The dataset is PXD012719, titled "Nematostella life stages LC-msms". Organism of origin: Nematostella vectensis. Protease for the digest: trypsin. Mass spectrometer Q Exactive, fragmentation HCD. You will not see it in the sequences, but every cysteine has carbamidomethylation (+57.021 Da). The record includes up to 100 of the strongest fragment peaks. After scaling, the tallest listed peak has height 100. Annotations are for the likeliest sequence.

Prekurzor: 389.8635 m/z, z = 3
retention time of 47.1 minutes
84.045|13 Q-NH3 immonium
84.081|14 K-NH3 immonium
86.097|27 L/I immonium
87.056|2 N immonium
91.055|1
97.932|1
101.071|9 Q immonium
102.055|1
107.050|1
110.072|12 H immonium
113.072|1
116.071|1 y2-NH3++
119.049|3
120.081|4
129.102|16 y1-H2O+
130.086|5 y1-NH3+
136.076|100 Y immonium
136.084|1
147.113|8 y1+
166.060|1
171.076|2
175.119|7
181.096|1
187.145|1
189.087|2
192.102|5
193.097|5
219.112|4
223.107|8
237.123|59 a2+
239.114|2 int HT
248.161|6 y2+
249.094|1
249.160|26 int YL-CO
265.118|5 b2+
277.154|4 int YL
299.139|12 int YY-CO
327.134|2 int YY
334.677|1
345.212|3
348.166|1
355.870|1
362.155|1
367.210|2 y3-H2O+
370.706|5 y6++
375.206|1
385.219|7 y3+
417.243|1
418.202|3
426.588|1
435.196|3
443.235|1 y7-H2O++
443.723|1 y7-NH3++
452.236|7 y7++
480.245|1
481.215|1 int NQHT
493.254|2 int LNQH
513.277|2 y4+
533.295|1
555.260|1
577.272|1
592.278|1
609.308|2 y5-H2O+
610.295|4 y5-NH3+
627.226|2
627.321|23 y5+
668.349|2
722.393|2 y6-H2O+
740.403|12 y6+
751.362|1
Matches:
1) TYYLNQHTK - confident, 99%
Formula: C53H78N14O16 | Matched intensity: 83% | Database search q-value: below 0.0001 | Taxon: Nematostella vectensis | Order taken from the database: T1-Y2